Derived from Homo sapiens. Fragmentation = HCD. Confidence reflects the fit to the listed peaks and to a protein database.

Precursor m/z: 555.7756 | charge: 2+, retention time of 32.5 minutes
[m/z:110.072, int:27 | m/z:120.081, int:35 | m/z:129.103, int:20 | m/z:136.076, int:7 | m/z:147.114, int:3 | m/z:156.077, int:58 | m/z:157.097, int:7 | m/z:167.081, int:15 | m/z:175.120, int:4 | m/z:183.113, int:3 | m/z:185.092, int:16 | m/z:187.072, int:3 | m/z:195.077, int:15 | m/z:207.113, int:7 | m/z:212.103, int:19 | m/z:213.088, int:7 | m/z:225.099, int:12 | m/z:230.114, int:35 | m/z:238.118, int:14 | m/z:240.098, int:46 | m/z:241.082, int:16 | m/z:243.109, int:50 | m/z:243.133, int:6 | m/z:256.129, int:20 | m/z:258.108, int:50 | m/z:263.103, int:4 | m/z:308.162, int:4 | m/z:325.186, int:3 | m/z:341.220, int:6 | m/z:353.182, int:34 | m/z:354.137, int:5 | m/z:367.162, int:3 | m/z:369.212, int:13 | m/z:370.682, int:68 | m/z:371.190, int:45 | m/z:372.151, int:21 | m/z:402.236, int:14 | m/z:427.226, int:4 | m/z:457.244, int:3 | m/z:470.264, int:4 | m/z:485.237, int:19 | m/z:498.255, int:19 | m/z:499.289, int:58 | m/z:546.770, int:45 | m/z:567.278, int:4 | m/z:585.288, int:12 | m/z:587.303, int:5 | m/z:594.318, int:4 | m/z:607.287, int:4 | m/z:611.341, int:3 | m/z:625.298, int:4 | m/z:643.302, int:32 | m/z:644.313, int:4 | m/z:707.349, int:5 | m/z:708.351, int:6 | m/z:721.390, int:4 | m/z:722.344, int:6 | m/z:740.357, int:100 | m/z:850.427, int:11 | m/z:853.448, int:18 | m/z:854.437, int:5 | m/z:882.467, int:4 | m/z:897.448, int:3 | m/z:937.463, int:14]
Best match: QELPSALESH 0.99
Elemental formula: C47H75N13O18
Explained intensity: 76%
Protein match: Zinc finger protein 24 (ZNF24, P17028)
Measured neutral mass: 1109.537 Da
Residues whose order the peaks leave open: Q1-E2, S5-A6
Assigned peaks: 110.072 is H immonium; 156.077 is y_1+; 157.097 is internal PS-CO; 167.081 is internal PS-H2O; 185.092 is internal PS; 225.099 is y_2-H2O+; 230.114 is a_2+; 238.118 is internal PSA-H2O; 240.098 is b_2-H2O+; 241.082 is b_2-NH3+; 243.109 is y_2+; 243.133 is internal EL; 256.129 is internal PSA; 258.108 is b_2+; 353.182 is b_3-H2O+; 354.137 is y_3-H2O+; 369.212 is internal LPSA; 370.682 is y_7++; 371.190 is b_3+; 372.151 is y_3+; 427.226 is y_8++; 485.237 is y_4+; 498.255 is internal PSALE; 546.770 is parent-H2O++; 585.288 is internal PSALES; 625.298 is y_6-H2O+; 643.302 is y_6+; 721.390 is b_7-H2O+; 722.344 is y_7-H2O+; 740.357 is y_7+; 850.427 is b_8-H2O+; 853.448 is y_8+; 937.463 is b_9-H2O+